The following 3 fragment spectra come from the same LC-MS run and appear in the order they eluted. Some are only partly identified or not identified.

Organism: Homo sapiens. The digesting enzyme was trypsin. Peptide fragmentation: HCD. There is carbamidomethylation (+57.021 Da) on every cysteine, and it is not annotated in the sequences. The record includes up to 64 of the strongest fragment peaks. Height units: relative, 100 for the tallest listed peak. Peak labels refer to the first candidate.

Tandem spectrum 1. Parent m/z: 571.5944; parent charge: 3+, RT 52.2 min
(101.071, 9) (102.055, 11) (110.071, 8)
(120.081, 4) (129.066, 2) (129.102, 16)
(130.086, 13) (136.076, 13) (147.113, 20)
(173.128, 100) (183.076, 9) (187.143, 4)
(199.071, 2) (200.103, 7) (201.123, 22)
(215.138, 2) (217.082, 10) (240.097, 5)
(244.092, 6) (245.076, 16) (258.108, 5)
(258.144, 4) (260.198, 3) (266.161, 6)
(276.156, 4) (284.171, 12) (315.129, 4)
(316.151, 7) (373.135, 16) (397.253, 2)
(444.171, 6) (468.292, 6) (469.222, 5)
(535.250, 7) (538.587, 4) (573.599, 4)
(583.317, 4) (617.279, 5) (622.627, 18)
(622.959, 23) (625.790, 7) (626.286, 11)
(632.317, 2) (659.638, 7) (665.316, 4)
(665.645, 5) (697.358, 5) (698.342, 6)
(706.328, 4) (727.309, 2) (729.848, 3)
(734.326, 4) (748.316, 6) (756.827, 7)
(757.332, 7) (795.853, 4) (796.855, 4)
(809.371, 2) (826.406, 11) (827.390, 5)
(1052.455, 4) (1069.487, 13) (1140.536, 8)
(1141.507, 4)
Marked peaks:
m/z 101.071: imm(Q)
m/z 102.055: imm(E)
m/z 110.071: imm(H)
m/z 129.102: y1-H2O
m/z 130.086: y1-NH3
m/z 147.113: y1
m/z 173.128: a2
m/z 200.103: internal QA
m/z 201.123: b2
m/z 217.082: internal DE-CO
m/z 240.097: internal EQ-H2O
m/z 245.076: internal DE
m/z 258.108: internal EQ
m/z 266.161: y2-H2O
m/z 284.171: y2
m/z 316.151: b3
m/z 373.135: internal DEQ
m/z 397.253: y3
m/z 444.171: internal DEQA
m/z 468.292: y4
m/z 469.222: y8-H2O++
m/z 535.250: y9++
m/z 583.317: y5
m/z 625.790: y11-H2O++
m/z 626.286: b6-H2O
m/z 698.342: y6
m/z 748.316: y13-NH3++
m/z 756.827: y13++
m/z 757.332: y13++ isotope
m/z 809.371: y7-H2O
m/z 827.390: y7
m/z 1052.455: y9-NH3
m/z 1069.487: y9
m/z 1140.536: y10
Putative peptide: SLDEQANQEN(+0.98)DALHK (moderate, 70%) / SLDEQAN(+0.98)QENDALHK (very low, 15%) / SLDEQANQ(+0.98)ENDALHK (very low, 15%)
Too few site-determining ions to place the modification firmly.
Protein match: GTP-binding protein 10 (GTPBP10, A4D1E9)

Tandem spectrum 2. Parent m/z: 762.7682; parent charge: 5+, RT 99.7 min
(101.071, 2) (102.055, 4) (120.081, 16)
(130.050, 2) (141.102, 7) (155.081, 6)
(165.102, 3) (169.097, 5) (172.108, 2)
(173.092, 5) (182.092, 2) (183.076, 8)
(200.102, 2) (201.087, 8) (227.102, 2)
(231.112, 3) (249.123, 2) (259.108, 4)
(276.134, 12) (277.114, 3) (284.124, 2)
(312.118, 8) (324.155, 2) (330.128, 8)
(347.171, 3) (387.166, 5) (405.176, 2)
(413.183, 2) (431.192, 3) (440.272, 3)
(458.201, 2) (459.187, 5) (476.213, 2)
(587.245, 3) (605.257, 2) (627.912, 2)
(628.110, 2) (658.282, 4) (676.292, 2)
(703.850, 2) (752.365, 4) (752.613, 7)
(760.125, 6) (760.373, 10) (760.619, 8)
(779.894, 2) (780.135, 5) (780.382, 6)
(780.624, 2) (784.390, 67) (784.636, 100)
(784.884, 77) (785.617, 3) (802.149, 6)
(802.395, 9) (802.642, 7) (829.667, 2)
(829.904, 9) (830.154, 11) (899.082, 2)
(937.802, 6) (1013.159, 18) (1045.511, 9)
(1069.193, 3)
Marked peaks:
m/z 101.071: imm(Q)
m/z 102.055: a1
m/z 120.081: imm(F)
m/z 173.092: a2
m/z 183.076: b2-H2O
m/z 201.087: b2
m/z 312.118: b3-H2O
m/z 324.155: internal PPE
m/z 330.128: b3
m/z 347.171: internal FQA
m/z 387.166: internal EFQ-H2O
m/z 405.176: internal EFQ
m/z 440.272: y3
m/z 459.187: b4-H2O
m/z 476.213: internal AEFQ
m/z 587.245: b5-H2O
m/z 605.257: b5
m/z 658.282: b6-H2O
m/z 676.292: b6
m/z 937.802: y22+++
m/z 1013.159: y24+++
m/z 1045.511: y25+++
m/z 1069.193: y26+++
Putative peptide: EAEFQAPPEPIQQEVERREPEEHQVEEEHRK (low, 60%)

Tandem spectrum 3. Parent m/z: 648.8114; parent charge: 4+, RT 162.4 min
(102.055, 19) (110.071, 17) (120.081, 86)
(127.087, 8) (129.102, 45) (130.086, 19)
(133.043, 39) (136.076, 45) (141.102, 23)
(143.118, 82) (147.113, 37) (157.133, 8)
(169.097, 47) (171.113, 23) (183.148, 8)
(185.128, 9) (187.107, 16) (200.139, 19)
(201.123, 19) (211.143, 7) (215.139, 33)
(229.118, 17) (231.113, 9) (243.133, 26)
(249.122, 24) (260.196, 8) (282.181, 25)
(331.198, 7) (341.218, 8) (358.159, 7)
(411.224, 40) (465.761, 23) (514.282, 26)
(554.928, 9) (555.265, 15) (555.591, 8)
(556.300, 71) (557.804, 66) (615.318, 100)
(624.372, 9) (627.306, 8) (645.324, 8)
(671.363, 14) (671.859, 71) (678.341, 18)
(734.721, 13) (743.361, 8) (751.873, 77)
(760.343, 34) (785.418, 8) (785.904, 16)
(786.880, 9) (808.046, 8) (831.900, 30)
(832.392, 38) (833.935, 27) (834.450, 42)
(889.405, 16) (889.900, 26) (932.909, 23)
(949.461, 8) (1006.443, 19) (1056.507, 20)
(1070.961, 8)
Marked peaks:
m/z 102.055: imm(E)
m/z 110.071: imm(H)
m/z 120.081: imm(F)
m/z 129.102: y1-H2O
m/z 130.086: y1-NH3
m/z 133.043: imm(C(cam))
m/z 141.102: internal PA-CO
m/z 143.118: a2
m/z 147.113: y1
m/z 157.133: internal AL-CO
m/z 169.097: internal PA
m/z 171.113: b2
m/z 183.148: internal LP-CO
m/z 185.128: internal AL
m/z 201.123: internal LD-CO
m/z 211.143: internal LP
m/z 215.139: internal TL
m/z 229.118: internal LD
m/z 243.133: internal LE
m/z 260.196: y2
m/z 282.181: internal LPA
m/z 411.224: internal PALE
m/z 465.761: y7++
m/z 514.282: y8++
m/z 554.928: y13+++
m/z 555.265: y13+++ isotope
m/z 557.804: y9++
m/z 615.318: y10++
m/z 645.324: internal PALEFS
m/z 671.859: y11++
m/z 743.361: y12-NH3++
m/z 751.873: y12++
m/z 808.046: y20+++
m/z 889.405: y14++
m/z 889.900: y14++ isotope
m/z 1006.443: y16++
Putative peptide: GLPALEFSDCCLDSPHFRETLK (very high, 99%)
Modifications: only the fixed ones
Protein match: Rho GTPase-activating protein 26 (ARHGAP26, Q9UNA1)
Residues whose order the peaks leave open: G1-L2, P3-E6, F7-S8, H16-T20